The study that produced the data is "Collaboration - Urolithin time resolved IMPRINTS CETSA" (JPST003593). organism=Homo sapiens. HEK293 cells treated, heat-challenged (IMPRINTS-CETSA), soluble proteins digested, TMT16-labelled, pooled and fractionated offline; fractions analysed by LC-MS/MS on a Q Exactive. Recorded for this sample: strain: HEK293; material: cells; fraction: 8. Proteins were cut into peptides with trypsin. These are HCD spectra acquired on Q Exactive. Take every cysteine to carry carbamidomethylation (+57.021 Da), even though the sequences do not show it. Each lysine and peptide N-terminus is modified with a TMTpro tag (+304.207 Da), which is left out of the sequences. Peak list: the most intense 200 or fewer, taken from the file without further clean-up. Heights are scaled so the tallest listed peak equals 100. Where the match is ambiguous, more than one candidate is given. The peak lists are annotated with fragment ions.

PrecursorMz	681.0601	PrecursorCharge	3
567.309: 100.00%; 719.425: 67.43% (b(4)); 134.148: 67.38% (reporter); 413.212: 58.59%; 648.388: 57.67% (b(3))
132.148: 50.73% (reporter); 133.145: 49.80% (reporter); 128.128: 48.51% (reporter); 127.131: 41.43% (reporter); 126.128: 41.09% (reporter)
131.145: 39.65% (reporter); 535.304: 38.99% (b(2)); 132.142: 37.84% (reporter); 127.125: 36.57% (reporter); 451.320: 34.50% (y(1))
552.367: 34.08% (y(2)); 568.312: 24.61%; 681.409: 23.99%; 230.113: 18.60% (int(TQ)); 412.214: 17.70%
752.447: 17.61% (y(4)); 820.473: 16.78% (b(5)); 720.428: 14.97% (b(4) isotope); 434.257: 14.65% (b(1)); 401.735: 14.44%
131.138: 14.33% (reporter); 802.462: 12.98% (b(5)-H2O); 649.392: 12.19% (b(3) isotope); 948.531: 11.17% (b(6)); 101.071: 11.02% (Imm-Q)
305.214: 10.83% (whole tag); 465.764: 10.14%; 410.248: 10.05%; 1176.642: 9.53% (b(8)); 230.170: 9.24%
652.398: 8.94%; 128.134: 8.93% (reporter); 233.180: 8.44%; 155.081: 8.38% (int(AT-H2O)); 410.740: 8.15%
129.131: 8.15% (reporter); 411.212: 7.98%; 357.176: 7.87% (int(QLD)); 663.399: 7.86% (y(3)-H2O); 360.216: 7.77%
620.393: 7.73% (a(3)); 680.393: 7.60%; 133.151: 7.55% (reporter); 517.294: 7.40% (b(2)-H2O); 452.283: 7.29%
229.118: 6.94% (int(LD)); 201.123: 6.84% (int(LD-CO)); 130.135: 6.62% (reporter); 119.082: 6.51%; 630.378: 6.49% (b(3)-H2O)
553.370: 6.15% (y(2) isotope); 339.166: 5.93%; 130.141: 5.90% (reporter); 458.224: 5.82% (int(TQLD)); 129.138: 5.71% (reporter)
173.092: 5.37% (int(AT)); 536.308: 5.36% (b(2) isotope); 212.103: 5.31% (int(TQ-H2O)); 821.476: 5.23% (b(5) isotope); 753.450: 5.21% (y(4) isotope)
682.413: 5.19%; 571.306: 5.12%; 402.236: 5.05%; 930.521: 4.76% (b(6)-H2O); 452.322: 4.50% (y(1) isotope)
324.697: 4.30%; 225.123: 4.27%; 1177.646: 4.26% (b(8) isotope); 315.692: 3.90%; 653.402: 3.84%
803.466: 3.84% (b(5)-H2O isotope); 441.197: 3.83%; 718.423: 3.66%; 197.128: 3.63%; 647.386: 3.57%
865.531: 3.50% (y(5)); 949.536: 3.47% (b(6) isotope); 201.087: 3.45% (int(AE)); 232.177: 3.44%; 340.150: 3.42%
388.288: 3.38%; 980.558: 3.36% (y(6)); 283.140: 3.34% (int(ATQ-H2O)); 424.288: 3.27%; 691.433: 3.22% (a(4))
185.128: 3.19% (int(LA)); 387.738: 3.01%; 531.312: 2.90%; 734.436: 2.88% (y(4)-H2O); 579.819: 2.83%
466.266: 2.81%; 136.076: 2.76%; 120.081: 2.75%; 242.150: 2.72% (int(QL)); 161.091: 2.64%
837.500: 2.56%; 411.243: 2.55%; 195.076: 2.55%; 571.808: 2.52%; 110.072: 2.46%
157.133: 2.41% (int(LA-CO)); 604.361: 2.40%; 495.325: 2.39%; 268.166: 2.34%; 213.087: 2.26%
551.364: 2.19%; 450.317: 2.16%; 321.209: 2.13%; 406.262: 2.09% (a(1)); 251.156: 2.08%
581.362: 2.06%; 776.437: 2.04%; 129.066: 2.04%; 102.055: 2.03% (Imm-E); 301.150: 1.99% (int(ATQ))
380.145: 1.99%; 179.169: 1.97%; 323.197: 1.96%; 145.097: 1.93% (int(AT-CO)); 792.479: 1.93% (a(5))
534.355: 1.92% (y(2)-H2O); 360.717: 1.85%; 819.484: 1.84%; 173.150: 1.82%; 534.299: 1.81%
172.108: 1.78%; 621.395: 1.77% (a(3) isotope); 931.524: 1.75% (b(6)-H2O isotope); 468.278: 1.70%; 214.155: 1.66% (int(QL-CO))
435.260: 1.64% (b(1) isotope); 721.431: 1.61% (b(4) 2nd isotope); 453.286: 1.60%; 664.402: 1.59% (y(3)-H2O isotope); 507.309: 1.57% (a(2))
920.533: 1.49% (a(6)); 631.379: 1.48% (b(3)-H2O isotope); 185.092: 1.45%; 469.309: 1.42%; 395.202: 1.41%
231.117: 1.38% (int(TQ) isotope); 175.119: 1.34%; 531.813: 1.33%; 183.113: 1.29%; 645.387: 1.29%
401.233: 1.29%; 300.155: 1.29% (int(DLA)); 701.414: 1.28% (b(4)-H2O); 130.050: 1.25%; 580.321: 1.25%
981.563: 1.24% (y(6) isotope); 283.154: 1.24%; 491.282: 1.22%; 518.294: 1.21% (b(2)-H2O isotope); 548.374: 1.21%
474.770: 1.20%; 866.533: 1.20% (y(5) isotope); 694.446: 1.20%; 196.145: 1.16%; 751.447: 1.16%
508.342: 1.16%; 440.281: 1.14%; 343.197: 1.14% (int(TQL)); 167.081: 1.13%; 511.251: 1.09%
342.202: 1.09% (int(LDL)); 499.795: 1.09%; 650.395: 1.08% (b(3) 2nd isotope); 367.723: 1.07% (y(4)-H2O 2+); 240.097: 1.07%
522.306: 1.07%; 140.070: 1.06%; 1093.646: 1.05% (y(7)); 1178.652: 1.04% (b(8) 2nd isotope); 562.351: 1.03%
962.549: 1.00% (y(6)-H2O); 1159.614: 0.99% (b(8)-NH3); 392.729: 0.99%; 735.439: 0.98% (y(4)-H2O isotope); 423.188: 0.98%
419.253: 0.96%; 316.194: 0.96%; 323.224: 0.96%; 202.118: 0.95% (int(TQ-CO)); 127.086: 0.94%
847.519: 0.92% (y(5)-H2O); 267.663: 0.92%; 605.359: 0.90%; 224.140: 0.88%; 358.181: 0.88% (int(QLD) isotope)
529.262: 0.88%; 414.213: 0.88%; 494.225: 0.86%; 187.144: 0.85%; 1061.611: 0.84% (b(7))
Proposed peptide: ETLATQLDLAETK (99%)
Modified residues: only the fixed ones
Elemental formula: C77[13C]14H155N17[15N]4O30
Calculated mass: 2040.1600 Da
Explained intensity: 67%
Bond coverage: 11 of 12
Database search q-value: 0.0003
Protein's organism: Homo sapiens
Observed mass: 2040.158 Da
Order taken from the database: A10-E11